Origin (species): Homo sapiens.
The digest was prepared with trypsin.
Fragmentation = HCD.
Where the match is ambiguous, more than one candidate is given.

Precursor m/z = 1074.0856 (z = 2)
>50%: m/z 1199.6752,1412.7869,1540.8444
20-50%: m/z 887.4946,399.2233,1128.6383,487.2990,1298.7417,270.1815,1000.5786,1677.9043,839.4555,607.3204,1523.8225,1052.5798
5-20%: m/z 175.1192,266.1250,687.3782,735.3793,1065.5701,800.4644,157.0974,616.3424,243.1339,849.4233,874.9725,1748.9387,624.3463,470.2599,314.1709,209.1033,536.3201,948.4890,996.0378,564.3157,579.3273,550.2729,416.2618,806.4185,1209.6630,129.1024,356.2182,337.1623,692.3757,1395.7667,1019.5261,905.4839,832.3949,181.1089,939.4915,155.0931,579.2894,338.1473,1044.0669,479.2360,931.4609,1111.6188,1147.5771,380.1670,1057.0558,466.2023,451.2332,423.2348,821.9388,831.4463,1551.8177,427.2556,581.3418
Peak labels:
175.1192 y1 +R
416.2618 y3 +QL
487.2990 y4 +A
616.3424 y5 +E
687.3782 y6 +A
800.4644 y7 +L
887.4946 y8 +S
1000.5786 y9 +L
1128.6383 y10 +Q
1199.6752 y11 +A
1298.7417 y12 +V
1412.7869 y13 +N
1540.8444 y14 +Q
1677.9043 y15 +H
839.4555 y15++
1748.9387 y16 +A
874.9725 y16++
939.4915 y17++ +E
996.0378 y18++ +L
157.0974 b1 +[Carbamyl]-I
270.1815 b2 +L
399.2233 b3 +E
470.2599 b4 +A
607.3204 b5 +H
735.3793 b6 +Q
849.4233 b7 +N
948.4890 b8 +V
1019.5261 b9 +A
1147.5771 b10 +Q
1111.6188 y10-NH3
1395.7667 y13-NH3
1523.8225 y14-NH3
832.3949 b7-NH3
931.4609 b8-NH3
821.9388 b15-H2O++
129.1024 a1
579.3273 a5
1065.5701 precursor-NH3++
181.1089 int. AH-CO
209.1033 int. AH
243.1339 int. LE
266.1250 int. HQ
314.1709 int. LEA
337.1623 int. AHQ
338.1473 int. EAH
380.1670 int. HQN
451.2332 int. LEAH
466.2023 int. EAHQ
479.2360 int. HQNV
What it could be: {"[Carbamyl]-ILEAHQNVAQLSLAEAQLR": 0.99}
Modifications: carbamylation on the N-terminus; Calculated mass: 2146.1495 Da; Precursor error: +3.3 ppm; Matched intensity: 85%; Organism: Homo sapiens; Precursor neutral mass: 2146.157 Da; Residues the ladder does not order: Q17-L18